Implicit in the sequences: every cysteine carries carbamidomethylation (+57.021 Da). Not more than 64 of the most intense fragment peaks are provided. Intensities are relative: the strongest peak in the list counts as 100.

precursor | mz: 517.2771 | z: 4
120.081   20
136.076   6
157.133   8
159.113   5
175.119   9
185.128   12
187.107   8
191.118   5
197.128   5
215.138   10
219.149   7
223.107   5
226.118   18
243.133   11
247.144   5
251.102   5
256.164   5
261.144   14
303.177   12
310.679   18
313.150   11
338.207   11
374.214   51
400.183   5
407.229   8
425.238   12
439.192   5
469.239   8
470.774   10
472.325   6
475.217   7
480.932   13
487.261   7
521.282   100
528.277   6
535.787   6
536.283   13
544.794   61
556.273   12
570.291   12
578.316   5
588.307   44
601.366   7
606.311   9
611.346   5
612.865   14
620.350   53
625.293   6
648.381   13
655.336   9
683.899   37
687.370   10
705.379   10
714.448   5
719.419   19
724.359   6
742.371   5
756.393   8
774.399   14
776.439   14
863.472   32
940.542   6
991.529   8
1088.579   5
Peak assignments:
  175.12 y1
  303.18 y2
  374.21 y3
  521.28 y4
  261.14 y4++
  620.35 y5
  310.68 y5++
  719.42 y6
  776.44 y7
  863.47 y8
  991.53 y9
  1088.58 y10
  544.79 y10++
  588.31 y11++
  243.13 b2
  606.31 b5
  705.38 b6
  487.26 y9-H2O++
  535.79 y10-H2O++
  536.28 y10-NH3++
  338.21 b3-H2O
  425.24 b4-H2O
  687.37 b6-H2O
  774.40 b7-H2O
  215.14 a2
  578.32 a5
  159.11 internal VS-CO
  187.11 internal VS
  219.15 internal VF-CO
  223.11 internal SY-CO
  226.12 internal PQ
  247.14 internal VF
  251.10 internal SY
  256.16 internal GVV
  313.15 internal SPQ
  400.18 internal SPQS
  469.24 internal PQSGV
  120.08 immonium F
  136.08 immonium Y
What it could be: {"ELLSYVSVSPQSGVVFAQR": "almost certain"}
Mass error: -2.5 ppm
Explained intensity: 74%
Backbone bonds with an ion: 14 of 18
Taxon: Homo sapiens
Order not shown by the fragments: E1-L2, L3-Y5, S7-V8

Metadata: Sample origin: Homo sapiens. Digestion: trypsin. Fragmented using HCD.